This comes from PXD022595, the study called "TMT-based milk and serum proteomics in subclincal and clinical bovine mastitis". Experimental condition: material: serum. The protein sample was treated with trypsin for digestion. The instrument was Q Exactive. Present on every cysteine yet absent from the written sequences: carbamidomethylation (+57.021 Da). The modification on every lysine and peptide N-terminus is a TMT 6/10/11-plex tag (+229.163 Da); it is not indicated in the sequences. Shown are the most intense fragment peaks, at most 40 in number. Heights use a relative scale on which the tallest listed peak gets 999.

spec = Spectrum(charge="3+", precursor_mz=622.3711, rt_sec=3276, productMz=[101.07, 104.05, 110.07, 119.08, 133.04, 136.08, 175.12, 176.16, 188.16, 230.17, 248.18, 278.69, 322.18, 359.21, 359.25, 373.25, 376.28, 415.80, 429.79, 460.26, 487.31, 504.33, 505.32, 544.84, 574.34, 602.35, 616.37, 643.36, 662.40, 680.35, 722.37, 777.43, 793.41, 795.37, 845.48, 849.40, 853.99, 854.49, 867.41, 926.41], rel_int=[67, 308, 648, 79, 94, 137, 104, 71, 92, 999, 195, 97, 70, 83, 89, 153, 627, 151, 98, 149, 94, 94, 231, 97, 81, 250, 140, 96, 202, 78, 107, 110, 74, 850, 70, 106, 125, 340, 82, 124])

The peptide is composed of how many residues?
11 residues long.

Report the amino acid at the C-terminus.
K, lysine.

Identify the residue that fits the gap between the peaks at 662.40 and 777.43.
Observed 115.03, residue mass 115.03, matched to aspartate (D).

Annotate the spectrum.
376.28 is y1 +K; 504.33 is y2 +Q; 662.40 is y4 +GT; 777.43 is y5 +D; 373.25 is b3 2+ +KGT; 429.79 is b4 2+ +L; 544.84 is b6 2+ +TE; 602.35 is b7 2+ +D; 487.31 is y2-NH3; 616.37 is precursor-H2O 3+; 101.07 is immonium Q; 230.17 is tag ion

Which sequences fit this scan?
KGTLTEDGTQK - near certain

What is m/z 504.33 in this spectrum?
m/z 504.33 is identified as y2, representing the last 2 residues (QK), charge 1+.

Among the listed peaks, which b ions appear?
b3, b4, b6 and b7.

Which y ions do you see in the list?
y1, y2, y4 and y5.